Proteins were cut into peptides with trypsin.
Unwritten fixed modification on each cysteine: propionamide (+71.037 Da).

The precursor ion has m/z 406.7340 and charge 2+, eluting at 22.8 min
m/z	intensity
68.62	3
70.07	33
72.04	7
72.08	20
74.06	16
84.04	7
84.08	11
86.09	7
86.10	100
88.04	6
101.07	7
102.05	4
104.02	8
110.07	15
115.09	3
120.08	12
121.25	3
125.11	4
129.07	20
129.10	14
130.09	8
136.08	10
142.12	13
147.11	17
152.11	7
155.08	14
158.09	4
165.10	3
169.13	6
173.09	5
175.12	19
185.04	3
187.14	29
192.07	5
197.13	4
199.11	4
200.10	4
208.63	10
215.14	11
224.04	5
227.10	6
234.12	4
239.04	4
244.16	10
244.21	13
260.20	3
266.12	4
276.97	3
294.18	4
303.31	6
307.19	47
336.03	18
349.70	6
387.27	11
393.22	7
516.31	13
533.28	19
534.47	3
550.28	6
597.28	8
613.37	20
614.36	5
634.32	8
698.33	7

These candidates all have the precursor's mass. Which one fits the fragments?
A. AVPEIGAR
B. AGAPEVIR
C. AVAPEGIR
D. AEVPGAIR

Answer: B

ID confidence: probable, 95%
Annotated peaks: 70.07 = imm(P), 72.08 = imm(V), 84.04 = imm(E-H2O), 86.10 = imm(L/I), 101.07 = a2, 102.05 = imm(E), 129.07 = b2, 158.09 = y1-NH3, 175.12 = y1, 199.11 = internal PE-CO, 200.10 = b3, 227.10 = internal PE, 307.19 = y5^2, 387.27 = y3, 516.31 = y4, 613.37 = y5